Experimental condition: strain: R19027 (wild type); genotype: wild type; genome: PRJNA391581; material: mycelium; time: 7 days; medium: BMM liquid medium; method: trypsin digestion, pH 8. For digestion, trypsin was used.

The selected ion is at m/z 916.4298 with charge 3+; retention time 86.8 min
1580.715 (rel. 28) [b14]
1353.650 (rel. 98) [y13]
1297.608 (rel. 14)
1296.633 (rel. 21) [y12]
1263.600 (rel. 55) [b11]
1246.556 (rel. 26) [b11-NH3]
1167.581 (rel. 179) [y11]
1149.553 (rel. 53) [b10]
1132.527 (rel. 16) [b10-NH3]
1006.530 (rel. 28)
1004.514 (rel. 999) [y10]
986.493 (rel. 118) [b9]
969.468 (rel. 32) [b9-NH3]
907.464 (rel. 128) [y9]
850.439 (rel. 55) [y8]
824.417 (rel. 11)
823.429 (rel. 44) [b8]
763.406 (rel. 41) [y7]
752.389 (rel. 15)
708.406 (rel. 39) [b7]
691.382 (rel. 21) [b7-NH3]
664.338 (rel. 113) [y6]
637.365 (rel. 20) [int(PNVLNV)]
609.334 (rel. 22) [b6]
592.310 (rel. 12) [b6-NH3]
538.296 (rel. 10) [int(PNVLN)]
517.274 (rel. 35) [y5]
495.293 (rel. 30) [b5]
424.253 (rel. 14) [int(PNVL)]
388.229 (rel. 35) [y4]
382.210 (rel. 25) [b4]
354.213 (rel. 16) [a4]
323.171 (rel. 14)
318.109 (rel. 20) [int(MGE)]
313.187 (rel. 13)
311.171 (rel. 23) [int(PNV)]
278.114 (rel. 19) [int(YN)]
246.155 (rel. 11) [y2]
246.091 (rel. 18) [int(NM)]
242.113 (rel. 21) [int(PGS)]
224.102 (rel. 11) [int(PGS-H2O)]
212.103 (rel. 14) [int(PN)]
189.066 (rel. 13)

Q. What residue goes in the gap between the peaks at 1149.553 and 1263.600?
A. It works out to 114.047, which fits asparagine (N) (residue mass 114.043).

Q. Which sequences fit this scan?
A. APNVLNVDYYNMGEYPGSVFEAAAR [0.99]

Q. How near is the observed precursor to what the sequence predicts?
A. Theory gives m/z 916.4305; the error is then -0.8 ppm.

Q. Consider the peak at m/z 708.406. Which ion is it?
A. The signal at m/z 708.406 corresponds to b7, namely the first 7 residues (APNVLNV), charge 1+.

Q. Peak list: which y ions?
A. y2, y4, y5, y6, y7, y8, y9, y10, y11, y12 and y13.

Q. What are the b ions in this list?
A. b4, b5, b6, b7, b8, b9, b10, b11 and b14.